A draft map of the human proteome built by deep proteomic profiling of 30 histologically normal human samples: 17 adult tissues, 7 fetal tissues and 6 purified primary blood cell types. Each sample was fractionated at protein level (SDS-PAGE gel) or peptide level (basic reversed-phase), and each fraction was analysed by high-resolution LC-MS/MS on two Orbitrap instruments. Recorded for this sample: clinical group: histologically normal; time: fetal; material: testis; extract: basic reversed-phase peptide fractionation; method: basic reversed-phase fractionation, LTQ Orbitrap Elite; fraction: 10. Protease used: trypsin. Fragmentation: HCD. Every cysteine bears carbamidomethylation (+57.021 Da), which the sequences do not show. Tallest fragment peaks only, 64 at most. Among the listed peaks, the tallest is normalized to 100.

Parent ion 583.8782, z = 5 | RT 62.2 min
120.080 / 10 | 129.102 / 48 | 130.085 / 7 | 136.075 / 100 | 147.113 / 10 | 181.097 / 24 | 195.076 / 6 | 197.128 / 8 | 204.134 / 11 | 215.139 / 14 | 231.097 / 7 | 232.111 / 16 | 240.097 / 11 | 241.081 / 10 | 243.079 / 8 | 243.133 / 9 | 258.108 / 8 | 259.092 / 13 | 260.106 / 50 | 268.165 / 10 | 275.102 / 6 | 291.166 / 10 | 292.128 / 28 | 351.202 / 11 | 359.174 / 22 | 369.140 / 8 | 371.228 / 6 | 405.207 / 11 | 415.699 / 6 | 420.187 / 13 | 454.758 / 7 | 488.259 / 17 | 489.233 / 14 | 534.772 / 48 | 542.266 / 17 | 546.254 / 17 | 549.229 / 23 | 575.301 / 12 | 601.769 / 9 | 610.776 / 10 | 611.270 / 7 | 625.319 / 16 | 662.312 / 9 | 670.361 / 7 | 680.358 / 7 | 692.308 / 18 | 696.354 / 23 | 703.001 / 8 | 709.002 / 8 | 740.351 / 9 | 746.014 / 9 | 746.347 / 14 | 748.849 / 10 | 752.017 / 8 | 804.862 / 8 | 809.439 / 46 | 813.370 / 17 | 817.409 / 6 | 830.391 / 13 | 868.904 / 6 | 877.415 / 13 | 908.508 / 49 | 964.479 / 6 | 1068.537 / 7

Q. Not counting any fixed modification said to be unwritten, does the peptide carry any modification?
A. Nope.

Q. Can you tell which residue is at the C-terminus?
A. K, that is, lysine.

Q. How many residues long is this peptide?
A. 23 residues.

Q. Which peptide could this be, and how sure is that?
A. YQQELEEEIKELYENFCKHNGSK [99%]

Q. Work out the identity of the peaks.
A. y1+ (147.113); y3+ (291.166); y4+ (405.207); y5+ (542.266); y6+ (670.361); y7+ (830.391); y7++ (415.699); y8++ (489.233); y9++ (546.254); y10++ (610.776); y11++ (692.308); y12++ (748.849); y13++ (813.370); y14++ (877.415); y17+++ (709.002); y18+++ (752.017); b2+ (292.128); b3+ (420.187); b4+ (549.229); b5+ (662.312); y1-H2O+ (129.102); y1-NH3+ (130.085); y10-H2O++ (601.769); y13-NH3++ (804.862); y14-NH3++ (868.904); b2-NH3+ (275.102); int. EL-CO (215.139); int. EE-CO (231.097); int. QE-H2O (240.097); int. EE-H2O (241.081); int. EL (243.133); int. QE (258.108); int. EE (259.092); int. EIK (371.228); immonium F (120.080); immonium Y (136.075)

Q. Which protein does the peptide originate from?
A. Atlastin-3 (ATL3, Q6DD88), residues 413 to 435.